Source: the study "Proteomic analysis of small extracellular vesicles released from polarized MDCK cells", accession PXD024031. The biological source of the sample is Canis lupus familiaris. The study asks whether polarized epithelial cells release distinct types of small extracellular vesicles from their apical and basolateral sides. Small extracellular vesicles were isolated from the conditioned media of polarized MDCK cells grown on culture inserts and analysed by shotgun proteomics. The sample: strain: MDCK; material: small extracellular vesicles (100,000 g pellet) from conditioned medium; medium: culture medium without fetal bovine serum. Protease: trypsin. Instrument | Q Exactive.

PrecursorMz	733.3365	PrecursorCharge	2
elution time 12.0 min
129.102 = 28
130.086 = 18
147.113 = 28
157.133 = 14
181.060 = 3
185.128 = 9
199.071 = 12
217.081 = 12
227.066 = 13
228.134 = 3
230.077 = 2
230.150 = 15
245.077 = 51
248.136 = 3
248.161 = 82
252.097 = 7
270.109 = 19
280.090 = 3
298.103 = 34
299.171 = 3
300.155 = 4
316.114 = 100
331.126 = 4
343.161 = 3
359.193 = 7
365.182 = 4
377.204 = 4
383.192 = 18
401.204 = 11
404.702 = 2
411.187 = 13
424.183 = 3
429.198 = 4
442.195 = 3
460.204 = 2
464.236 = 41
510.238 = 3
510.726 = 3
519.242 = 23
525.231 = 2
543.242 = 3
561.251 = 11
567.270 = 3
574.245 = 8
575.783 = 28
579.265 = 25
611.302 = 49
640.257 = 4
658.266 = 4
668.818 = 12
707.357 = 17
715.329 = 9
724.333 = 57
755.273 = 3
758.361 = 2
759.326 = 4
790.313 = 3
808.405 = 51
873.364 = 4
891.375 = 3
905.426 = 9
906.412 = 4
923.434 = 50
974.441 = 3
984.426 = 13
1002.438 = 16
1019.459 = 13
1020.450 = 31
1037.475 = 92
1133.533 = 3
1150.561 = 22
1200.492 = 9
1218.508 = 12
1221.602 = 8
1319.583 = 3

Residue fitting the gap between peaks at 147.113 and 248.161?
For a gap of 101.048, the match is threonine (T), with residue mass 101.048.

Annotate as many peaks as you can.
y1-H2O 129.102 | y1-NH3 130.086 | y1 147.113 | AL-CO internal 157.133 | AL internal 185.128 | a2 217.081 | b2-H2O 227.066 | LN internal 228.134 | ND internal 230.077 | y2-H2O 230.150 | b2 245.077 | y2 248.161 | b3-H2O 298.103 | ALN internal 299.171 | DAL internal 300.155 | b3 316.114 | NDT internal 331.126 | LND internal 343.161 | y3-H2O 359.193 | y3 377.204 | a4 401.204 | y7++ 404.702 | b4-H2O 411.187 | b4 429.198 | DTKD internal 460.204 | y4 464.236 | y9-H2O++ 510.238 | y9-NH3++ 510.726 | y9++ 519.242 | b5-H2O 525.231 | b5 543.242 | y5-H2O 561.251 | y10-NH3++ 567.270 | y10++ 575.783 | y5 579.265 | y11++ 611.302 | b6-H2O 640.257 | b6 658.266 | y12++ 668.818 | y6 707.357 | parent-H2O++ 724.333 | y7 808.405 | y8-H2O 905.426 | y8-NH3 906.412 | y8 923.434 | a9 974.441 | b9-H2O 984.426 | b9 1002.438 | y9-H2O 1019.459 | y9-NH3 1020.450 | y9 1037.475 | y10-NH3 1133.533 | y10 1150.561 | b11-H2O 1200.492 | b11 1218.508 | y11 1221.602

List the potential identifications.
EDALNDTKDSETK
Estimated confidence: very strong

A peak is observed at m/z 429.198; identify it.
The signal at m/z 429.198 is annotated b4: the first 4 residues (EDAL), charge 1+.

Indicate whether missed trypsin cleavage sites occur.
Missed sites: 1, after K8.

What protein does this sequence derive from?
Clusterin (CLU, P25473), residues 82 to 94.

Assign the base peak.
For m/z 316.114, the assignment is b3: the first 3 residues (EDA), charge 1+.